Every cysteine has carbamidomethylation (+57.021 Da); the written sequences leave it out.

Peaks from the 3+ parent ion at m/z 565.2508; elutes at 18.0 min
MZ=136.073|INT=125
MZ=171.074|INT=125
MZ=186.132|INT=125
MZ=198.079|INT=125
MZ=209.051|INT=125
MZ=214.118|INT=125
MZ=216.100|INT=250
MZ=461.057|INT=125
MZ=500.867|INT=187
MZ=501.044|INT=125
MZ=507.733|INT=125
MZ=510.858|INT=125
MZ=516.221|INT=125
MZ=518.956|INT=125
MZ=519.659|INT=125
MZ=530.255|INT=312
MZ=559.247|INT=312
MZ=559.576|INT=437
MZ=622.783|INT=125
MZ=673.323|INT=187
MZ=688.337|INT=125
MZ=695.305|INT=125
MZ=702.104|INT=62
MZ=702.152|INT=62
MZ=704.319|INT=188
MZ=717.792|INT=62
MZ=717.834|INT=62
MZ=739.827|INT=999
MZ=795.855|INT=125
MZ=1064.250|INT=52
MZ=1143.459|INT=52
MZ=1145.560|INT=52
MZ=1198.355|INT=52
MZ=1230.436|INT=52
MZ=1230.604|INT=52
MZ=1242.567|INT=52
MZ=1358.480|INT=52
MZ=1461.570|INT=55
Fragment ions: 739.83 [y13++], 559.58 [prec-NH3+++], 559.25 [prec-H2O+++], 216.10 [b2], 704.32 [y12++], 673.32 [y6], 136.07 [imm Y], 507.73 [y9++], 622.78 [y11++], 695.31 [y12-H2O++]
Peptide call: NTAYTEGFHAGTCHK
Assignment confidence: probable, 90%
Mods: only the fixed ones; Monoisotopic mass: 1692.7315 Da; Share of listed intensity explained: 50%; Bonds covered: 5 of 14; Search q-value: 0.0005; Protein: Proline--tRNA ligase (CEY00_Acc11507, A0A2R6R3U4)

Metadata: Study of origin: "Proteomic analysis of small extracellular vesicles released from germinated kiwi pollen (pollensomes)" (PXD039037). Organism: Actinidia chinensis. The sample: material: extracellular vesicles from pollen; treatment: germinated pollen; medium: germination medium (10% sucrose, boric acid, calcium nitrate). Proteolysis: trypsin. Instrument used: TripleTOF 6600.